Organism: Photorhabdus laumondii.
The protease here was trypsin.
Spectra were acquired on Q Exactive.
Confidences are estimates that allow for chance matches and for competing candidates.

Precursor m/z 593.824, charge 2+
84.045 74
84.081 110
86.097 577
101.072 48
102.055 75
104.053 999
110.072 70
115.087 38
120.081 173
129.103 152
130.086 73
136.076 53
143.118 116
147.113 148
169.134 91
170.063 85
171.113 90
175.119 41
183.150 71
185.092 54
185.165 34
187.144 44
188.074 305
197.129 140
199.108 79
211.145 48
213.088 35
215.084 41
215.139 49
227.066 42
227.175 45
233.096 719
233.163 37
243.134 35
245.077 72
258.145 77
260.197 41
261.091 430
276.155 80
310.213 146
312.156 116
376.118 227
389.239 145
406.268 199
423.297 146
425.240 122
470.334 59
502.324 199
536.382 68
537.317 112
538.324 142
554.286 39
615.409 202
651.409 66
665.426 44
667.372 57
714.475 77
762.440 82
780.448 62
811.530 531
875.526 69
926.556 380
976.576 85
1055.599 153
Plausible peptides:
* MEDPVILLEK, probability 0.99
Modified residues: none | Elemental formula: C53H91N11O17S | Matched intensity: 76% | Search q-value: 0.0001 | Protein match: Aminoglycoside adenylyltransferase (GPY51_02580, A0A6L9JM53) | Neutral mass: 1185.633 Da | Order not shown by the fragments: none
Fragment matches: 147.113 -> y(1); 276.155 -> y(2); 389.239 -> y(3); 502.324 -> y(4); 615.409 -> y(5); 714.475 -> y(6); 811.530 -> y(7); 406.268 -> y(7)^2+; 926.556 -> y(8); 1055.599 -> y(9); 261.091 -> b(2); 376.118 -> b(3); 129.103 -> y(1)-H2O; 130.086 -> y(1)-NH3; 258.145 -> y(2)-H2O; 233.096 -> a(2); 169.134 -> PV-CO internal; 185.092 -> DP-CO internal; 197.129 -> PV internal; 213.088 -> DP internal; 215.139 -> LE-CO internal; 227.066 -> ED-H2O internal; 227.175 -> IL internal; 243.134 -> LE internal; 245.077 -> ED internal; 310.213 -> PVI internal; 312.156 -> DPV internal; 423.297 -> PVIL internal; 425.240 -> DPVI internal; 536.382 -> PVILL internal; 665.426 -> PVILLE internal; 84.045 -> imm. E-H2O; 84.081 -> imm. K-NH3; 86.097 -> imm. L/I; 102.055 -> imm. E; 104.053 -> imm. M
Likely also present: IPTIYEPLIK, charge 2, m/z 593.86; its peaks: 211.145 -> b(2); 260.197 -> y(2); 470.334 -> y(4); 762.440 -> y(6); 875.526 -> y(7); 976.576 -> y(8)